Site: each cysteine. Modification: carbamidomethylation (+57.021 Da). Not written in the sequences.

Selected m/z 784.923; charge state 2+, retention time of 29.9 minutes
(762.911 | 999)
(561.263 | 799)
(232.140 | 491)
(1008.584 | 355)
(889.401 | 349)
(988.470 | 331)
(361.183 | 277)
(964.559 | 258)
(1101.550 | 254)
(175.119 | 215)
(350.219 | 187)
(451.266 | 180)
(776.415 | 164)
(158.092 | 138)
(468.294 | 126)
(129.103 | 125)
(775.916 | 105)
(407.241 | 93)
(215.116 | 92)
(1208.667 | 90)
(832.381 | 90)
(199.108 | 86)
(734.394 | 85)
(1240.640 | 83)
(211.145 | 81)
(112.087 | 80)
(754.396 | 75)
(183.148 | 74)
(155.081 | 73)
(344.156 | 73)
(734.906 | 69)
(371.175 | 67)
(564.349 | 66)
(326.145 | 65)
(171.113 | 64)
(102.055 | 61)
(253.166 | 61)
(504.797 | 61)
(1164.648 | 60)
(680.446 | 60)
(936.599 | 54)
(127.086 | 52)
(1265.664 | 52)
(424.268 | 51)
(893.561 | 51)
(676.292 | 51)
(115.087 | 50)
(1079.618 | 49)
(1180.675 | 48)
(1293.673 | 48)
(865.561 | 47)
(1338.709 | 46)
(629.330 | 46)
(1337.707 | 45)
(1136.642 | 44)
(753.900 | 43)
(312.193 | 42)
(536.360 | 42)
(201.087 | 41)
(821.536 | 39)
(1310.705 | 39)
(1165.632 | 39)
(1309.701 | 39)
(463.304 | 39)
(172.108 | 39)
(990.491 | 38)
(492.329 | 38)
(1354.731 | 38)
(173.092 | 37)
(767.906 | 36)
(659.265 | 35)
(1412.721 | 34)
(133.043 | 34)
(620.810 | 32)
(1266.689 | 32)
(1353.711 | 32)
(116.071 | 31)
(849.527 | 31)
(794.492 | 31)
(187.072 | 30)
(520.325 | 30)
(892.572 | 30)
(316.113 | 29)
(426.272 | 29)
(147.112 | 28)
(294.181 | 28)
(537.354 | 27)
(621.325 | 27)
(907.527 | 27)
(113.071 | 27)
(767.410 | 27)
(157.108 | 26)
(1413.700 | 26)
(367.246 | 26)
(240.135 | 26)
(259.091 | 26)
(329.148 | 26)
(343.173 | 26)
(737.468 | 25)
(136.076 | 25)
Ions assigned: 102.055 imm(E) | 112.087 imm(R-NH3) | 157.108 y1-H2O | 158.092 y1-NH3 | 171.113 a2 | 173.092 AE-CO internal | 175.119 y1 | 183.148 PL-CO internal | 187.072 DA internal | 199.108 b2 | 201.087 AE internal | 211.145 PL internal | 215.116 y2-NH3 | 232.140 y2 | 259.091 EE internal | 294.181 b3-H2O | 312.193 b3 | 316.113 DAE internal | 329.148 GGVD internal | 343.173 y3-H2O | 344.156 y3-NH3 | 361.183 y3 | 367.246 PLR internal | 451.266 b4-NH3 | 468.294 b4 | 504.797 b10++ | 561.263 y5 | 564.349 b5-NH3 | 629.330 y12++ | 659.265 y6-NH3 | 676.292 y6 | 680.446 b6 | 734.394 y14++ | 737.468 b7 | 775.916 p-H2O++ | 776.415 p-NH3++ | 794.492 b8 | 832.381 y8 | 865.561 a9 | 889.401 y9 | 893.561 b9 | 988.470 y10 | 1008.584 b10 | 1079.618 b11 | 1101.550 y11 | 1180.675 a12 | 1208.667 b12 | 1240.640 y12-NH3 | 1337.707 b13 | 1338.709 b13 13C | 1353.711 y13-NH3
Peptide matches:
* TPLRIVGGVDAEEGR - confident
Precursor neutral mass: 1567.831 Da
Order not fixed by the main ion series: none

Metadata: Conditions of this sample: run type: standard. For these spectra the fragmentation method was HCD. The sample consists of synthetic peptides.